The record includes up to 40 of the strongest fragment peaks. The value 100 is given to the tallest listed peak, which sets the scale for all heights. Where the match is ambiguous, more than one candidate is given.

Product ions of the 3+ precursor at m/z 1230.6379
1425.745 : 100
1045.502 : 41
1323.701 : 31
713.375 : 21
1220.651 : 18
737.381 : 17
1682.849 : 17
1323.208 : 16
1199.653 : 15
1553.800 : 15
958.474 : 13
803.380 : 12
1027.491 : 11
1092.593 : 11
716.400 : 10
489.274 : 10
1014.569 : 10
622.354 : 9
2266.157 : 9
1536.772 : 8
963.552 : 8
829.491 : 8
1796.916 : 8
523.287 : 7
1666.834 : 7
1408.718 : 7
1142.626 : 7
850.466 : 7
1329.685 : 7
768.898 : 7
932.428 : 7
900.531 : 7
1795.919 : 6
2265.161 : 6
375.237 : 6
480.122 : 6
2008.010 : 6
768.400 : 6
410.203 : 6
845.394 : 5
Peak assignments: 375.237 -> y3 +SLR, 489.274 -> y4 +N, 716.400 -> y6 +NI, 829.491 -> y7 +L, 900.531 -> y8 +A, 1014.569 -> y9 +N, 1142.626 -> y11 +GA, 1199.653 -> y12 +G, 1425.745 -> y14 +PE, 713.375 -> y14^2, 1553.800 -> y15 +Q, 1682.849 -> y16 +E, 1795.919 -> y17 +L, 1323.208 -> y25^2, 845.394 -> b7, 958.474 -> b8 +L, 1045.502 -> b9 +S, 1666.834 -> b15, 2008.010 -> b18 +DLL, 2265.161 -> b20 +EQ, 1408.718 -> y14-NH3, 1536.772 -> y15-NH3, 768.400 -> y15-H2O^2, 768.898 -> y15-NH3^2, 1027.491 -> b9-H2O, 1329.685 -> b25-H2O^2, 410.203 -> int PPSQ, 523.287 -> int PPSQI, 622.354 -> int PPSQIV, 1323.701 -> y25^2 iso1, 1796.916 -> y17 iso1, 2266.157 -> b20 iso1
Sequence: LEKESEELSPPSQIVDLLEQPEGGANALNINSLR (90%)
PTMs: none | Share of listed intensity explained: 84% | Bonds covered: 16 of 33 | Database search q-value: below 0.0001 | Precursor neutral mass: 3688.892 Da

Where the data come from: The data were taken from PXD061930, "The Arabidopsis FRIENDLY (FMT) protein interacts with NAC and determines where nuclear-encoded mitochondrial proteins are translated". Sample species: Arabidopsis thaliana. Recorded for this sample: material: seedlings; time: 8 days growth, 6 h biotin labelling; medium: liquid medium; extract: streptavidin-purified biotinylated proteins, on-bead trypsin digest. The protease here was trypsin. The instrument was Q Exactive Plus.